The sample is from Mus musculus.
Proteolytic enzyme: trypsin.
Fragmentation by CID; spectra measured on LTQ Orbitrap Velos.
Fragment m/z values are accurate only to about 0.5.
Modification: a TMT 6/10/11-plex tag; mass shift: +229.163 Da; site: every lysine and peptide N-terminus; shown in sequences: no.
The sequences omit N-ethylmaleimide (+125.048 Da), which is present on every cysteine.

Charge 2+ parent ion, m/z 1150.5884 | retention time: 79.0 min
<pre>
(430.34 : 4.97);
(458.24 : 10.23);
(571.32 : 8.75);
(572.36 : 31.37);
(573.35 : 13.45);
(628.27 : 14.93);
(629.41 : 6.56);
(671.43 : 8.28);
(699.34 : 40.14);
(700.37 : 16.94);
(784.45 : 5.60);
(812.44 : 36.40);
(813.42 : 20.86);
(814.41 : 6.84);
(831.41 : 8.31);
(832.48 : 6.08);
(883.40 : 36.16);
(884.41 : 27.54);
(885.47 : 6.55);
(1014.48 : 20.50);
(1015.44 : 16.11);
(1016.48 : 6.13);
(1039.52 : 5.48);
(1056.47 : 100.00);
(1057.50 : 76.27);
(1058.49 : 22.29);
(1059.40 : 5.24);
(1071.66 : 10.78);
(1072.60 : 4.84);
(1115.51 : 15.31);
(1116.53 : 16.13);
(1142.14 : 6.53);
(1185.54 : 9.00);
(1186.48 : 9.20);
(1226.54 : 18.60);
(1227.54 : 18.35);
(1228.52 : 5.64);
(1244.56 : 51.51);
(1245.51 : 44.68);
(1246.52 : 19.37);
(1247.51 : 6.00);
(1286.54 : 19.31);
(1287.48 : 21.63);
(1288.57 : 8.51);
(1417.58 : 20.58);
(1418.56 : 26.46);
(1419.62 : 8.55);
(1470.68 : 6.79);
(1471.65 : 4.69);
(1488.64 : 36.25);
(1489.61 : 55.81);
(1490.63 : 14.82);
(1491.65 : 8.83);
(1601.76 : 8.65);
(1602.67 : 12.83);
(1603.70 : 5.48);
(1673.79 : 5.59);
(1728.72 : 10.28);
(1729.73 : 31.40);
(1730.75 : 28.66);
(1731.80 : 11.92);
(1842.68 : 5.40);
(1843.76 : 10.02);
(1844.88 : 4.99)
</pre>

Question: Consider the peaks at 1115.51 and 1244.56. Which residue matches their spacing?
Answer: The interval measures 129.05 and matches glutamate (E), residue mass 129.04.

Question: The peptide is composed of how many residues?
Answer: Residues: 20.

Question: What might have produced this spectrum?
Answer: CIGAIAMTEPGAGSDLQGVR - confident, 99%

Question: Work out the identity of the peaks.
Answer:
1056.47: y11+
1057.50: y11+ M+1
1244.56: b9+
1245.51: b9+ M+1
699.34: b4+
812.44: b5+
1488.64: y15+
883.40: b6+
1729.73: y18+
572.36: y5+
1730.75: y18+ M+1
813.42: b5+ M+1
1417.58: y14+
1014.48: b7+
1286.54: y13+
1226.54: b9-H2O+
700.37: b4+ M+1
1015.44: b7+ M+1
1115.51: b8+
628.27: b3+
573.35: y5+ M+1
1728.72: b15+
458.24: b1+
1185.54: y12+
571.32: b2+
1601.76: y16+
831.41: y8+
1470.68: y15-H2O+
629.41: b3+ M+1
784.45: a5+
1039.52: y11-NH3+
430.34: a1+

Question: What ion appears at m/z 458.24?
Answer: At m/z 458.24: b1+, corresponding to the first residue (C), charge 1+.